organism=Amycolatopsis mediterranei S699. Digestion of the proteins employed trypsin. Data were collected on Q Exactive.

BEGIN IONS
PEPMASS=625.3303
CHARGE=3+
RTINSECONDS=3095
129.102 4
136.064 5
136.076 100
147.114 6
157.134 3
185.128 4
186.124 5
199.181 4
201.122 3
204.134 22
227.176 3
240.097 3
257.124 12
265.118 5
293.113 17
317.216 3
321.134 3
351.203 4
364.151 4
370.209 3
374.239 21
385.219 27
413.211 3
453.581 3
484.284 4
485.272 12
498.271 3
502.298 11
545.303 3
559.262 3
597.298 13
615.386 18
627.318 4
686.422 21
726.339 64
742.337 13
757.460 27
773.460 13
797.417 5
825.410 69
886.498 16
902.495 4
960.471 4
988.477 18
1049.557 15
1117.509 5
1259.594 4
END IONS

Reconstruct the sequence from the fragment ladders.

The precursor sits at m/z 625.3303 with charge 3+, so the neutral mass is 1872.969 Da.

We read the y series from the C-terminus, starting from water plus a proton (19.018):
y1 147.114: +128.096 = K
y2 204.134: +57.020 = G
y3 317.216: +113.082 = L/I
y4 374.239: +57.023 = G
y5 502.298: +128.059 = Q
y6 615.386: +113.088 = L/I
y7 686.422: +71.036 = A
y8 757.460: +71.038 = A
y9 886.498: +129.038 = E
y10 1049.557: +163.059 = Y
Going from the last y ion to the whole peptide (MH+): 824.42 = an open gap

b series read N-terminus first; origin at a proton (1.007):
b? 385.219: +384.212 = an open gap
b? 597.298: +212.079 = a gap that could be D + P
b? 726.339: +129.041 = E
b? 825.410: +99.071 = V
b? 988.477: +163.067 = Y
b? 1117.509: +129.032 = E
b? 1259.594: +142.085 = tentatively A + A

So far the sequence reads [384.212][212.079]EVYEAALQGLGK, with masses in place of the unread parts. L stands for leucine or isoleucine, which have the same mass.

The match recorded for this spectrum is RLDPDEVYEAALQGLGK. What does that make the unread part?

384.212 = RLD (calculated 384.212)
212.079 = PD (calculated 212.080)
Total: 1872.958 Da calculated, 1872.969 Da from the precursor.

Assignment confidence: strong
Ion assignments: {"129.102": "y1-H2O", "136.076": "imm Y", "147.114": "y1", "157.134": "int(AL-CO)", "185.128": "int(AL)", "186.124": "y2-H2O", "204.134": "y2", "265.118": "int(YE-CO)", "293.113": "int(YE)", "317.216": "y3", "364.151": "int(YEA)", "370.209": "int(ALQG)", "374.239": "y4", "385.219": "b3", "413.211": "b7++", "485.272": "y5-NH3", "502.298": "y5", "559.262": "b9++", "597.298": "b5", "615.386": "y6", "686.422": "y7", "726.339": "b6", "757.460": "y8", "797.417": "a7", "825.410": "b7", "886.498": "y9", "988.477": "b8", "1049.557": "y10", "1117.509": "b9", "1259.594": "b11"}